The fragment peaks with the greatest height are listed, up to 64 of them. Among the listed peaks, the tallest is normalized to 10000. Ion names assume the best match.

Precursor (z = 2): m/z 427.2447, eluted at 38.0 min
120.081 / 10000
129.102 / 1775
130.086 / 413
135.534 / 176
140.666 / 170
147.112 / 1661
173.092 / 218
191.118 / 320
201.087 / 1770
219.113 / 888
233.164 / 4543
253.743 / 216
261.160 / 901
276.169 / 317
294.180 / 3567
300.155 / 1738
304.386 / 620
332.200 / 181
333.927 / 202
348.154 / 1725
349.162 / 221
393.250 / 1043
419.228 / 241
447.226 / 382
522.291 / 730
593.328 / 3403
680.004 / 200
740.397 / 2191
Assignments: 147.11 y1 | 294.18 y2 | 393.25 y3 | 522.29 y4 | 593.33 y5 | 740.40 y6 | 261.16 b2 | 332.20 b3 | 129.10 y1-H2O | 130.09 y1-NH3 | 276.17 y2-H2O | 233.16 a2 | 173.09 internal AE-CO | 191.12 internal FA-CO | 201.09 internal AE | 219.11 internal FA | 300.16 internal AEV | 348.15 internal FAE | 447.23 internal FAEV | 120.08 imm F
Call: LFAEVFK
Probability: 99%
Formula: C43H64N8O10 | Error: +0.4 ppm | Explained intensity: 95% | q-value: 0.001 | From protein: WGR domain-containing protein (PCOR1329_LOCUS64680, A0ABN9W799) | Protein positions: 87-93 | Neutral mass: 852.475 Da

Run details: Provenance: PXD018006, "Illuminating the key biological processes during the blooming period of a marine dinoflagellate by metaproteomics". organism=Prorocentrum donghaiense. Conditions of this sample: material: cells (field phytoplankton); setting: coastal sea, dinoflagellate bloom area; extract: tryptic peptides, high-pH reversed-phase fraction. Enzyme: trypsin. Fragmentation by HCD; spectra measured on Q Exactive HF.